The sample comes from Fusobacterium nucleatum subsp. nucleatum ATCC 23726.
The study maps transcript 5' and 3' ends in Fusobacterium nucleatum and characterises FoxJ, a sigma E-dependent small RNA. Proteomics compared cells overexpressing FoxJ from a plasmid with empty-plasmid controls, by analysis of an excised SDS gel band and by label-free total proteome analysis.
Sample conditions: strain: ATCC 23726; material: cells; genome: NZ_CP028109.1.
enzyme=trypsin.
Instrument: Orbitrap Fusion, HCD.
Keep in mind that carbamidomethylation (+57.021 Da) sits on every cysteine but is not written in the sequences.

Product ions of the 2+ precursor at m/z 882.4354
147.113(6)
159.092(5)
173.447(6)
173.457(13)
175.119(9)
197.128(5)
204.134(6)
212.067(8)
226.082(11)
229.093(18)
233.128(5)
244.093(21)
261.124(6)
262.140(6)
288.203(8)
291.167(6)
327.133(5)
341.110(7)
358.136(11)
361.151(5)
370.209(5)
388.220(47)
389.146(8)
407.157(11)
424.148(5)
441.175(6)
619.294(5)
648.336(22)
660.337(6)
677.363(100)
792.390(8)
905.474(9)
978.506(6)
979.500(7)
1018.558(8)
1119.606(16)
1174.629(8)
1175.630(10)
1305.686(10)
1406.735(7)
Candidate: NNETWTLLDPYEIR
Estimated probability: 0.99
Other candidates: none found
PTMs: none | Chemical formula: C79H118N20O26 | Monoisotopic mass: 1762.8526 Da | Error: +2.1 ppm | Explained intensity: 52% | Precursor neutral mass: 1762.856 Da
Ions assigned: y5 (677.363), b2 (229.093), y9 (1119.606), b3 (358.136), y10 (1305.686), y1 (175.119), y7 (905.474), y2 (288.203), y6 (792.390), y8 (1018.558), b2-NH3 (212.067), y11 (1406.735), b3-NH3 (341.110), b4-H2O (441.175), PY internal (261.124), y5-NH3 (660.337), PY-CO internal (233.128), imm W (159.092)
Likely co-fragmented peptide: ENYYVLSMLPYPSGK, 2+, precursor 880.93. Ions: y1 (147.113), y2 (204.134), b2 (244.093), y3 (291.167), y4 (388.220), b3 (407.157), y6 (648.336)